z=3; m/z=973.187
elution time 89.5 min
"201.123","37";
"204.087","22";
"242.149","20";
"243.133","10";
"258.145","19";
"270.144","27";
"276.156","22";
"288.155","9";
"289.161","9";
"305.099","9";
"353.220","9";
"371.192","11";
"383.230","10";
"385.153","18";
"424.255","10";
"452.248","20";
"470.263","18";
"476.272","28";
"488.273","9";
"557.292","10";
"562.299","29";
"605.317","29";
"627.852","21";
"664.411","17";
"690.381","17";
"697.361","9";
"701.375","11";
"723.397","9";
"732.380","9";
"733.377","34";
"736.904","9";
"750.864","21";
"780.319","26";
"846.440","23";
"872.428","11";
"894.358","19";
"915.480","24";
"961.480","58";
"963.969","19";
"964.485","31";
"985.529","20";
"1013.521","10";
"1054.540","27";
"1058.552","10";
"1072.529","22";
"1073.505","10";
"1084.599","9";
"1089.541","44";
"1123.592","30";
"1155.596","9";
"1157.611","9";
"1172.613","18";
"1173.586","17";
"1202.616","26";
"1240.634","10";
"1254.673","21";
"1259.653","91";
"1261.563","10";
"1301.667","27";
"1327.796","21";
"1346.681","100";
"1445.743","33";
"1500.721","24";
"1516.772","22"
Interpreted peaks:
1346.681 → y12
1259.653 → y11
961.480 → y8
1089.541 → y9
201.123 → b2
733.377 → y6
1445.743 → y13
1123.592 → b12-H2O
605.317 → y5
476.272 → y4
270.144 → b3-H2O
1202.616 → y10
846.440 → y7
1516.772 → y14
1072.529 → y9-NH3
276.156 → y2
1254.673 → b13
242.149 → internal LQ
258.145 → y2-H2O
470.263 → b5-H2O
371.192 → internal IQE
243.133 → internal EL
383.230 → b4-H2O
424.255 → internal PGVVA
488.273 → b5
723.397 → b8-H2O
288.155 → b3
353.220 → internal PGVV
Ranked matches:
1) VTSISPGVVATELFAVSGLQDIQESIEK (prob. 0.99)
Mods: none
Elemental formula: C129H213N31O45
Theoretical neutral mass: 2916.5332 Da
Intensity explained: 57%
Bonds covered: 16 of 27
Protein: Farnesol dehydrogenase-like (PSYICH_LOCUS1996, A0A9P0CID0)
Organism: Psylliodes chrysocephalus
Observed mass: 2916.539 Da
Order not fixed by the main ion series: V1-T2, I4-S5, P6-L13, S25-I26, E27-K28

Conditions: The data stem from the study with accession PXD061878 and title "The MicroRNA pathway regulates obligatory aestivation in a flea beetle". The sample derives from Psylliodes chrysocephalus. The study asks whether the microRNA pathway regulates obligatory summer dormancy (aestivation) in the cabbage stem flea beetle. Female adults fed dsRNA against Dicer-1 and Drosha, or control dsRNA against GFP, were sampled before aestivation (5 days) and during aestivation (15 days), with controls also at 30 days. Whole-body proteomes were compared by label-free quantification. Conditions of this sample: material: whole body, adult females (pool of 4). Proteins were cut into peptides with trypsin. Instrument: Q Exactive, HCD.